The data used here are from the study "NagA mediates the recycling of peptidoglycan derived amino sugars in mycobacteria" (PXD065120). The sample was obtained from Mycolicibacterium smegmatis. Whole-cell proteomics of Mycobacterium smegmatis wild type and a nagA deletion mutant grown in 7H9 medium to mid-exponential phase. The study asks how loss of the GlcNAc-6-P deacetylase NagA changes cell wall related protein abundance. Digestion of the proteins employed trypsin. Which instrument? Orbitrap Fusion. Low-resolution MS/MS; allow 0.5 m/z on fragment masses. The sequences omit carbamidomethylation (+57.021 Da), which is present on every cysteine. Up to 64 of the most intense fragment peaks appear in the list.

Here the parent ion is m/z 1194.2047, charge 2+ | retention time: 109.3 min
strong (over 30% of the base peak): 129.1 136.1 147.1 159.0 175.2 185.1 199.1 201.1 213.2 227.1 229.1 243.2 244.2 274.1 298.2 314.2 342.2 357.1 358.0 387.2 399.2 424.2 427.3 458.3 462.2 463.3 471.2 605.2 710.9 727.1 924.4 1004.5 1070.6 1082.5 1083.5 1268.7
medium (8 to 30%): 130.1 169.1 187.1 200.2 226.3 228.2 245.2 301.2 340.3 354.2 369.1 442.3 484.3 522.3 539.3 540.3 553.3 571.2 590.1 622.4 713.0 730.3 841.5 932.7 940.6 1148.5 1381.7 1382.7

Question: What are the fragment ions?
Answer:
m/z 175.2: y1 +R
m/z 274.1: y2 +V
m/z 387.2: y3 +L
m/z 841.5: y7
m/z 940.6: y8 +V
m/z 1268.7: y11 +NDV
m/z 1381.7: y12 +L
m/z 227.1: b2 +LL
m/z 298.2: b3 +A
m/z 427.3: b4 +E
m/z 540.3: b5 +I
m/z 522.3: b5-H2O
m/z 199.1: a2
m/z 399.2: a4
m/z 1382.7: y12 iso1

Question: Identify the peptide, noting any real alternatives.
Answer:
1. LLAEIPGAQILNDVVLNQVLVR | 99%

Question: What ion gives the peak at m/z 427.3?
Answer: At m/z 427.3 the ion is b4, which denotes the first 4 residues (LLAE), charge 1+.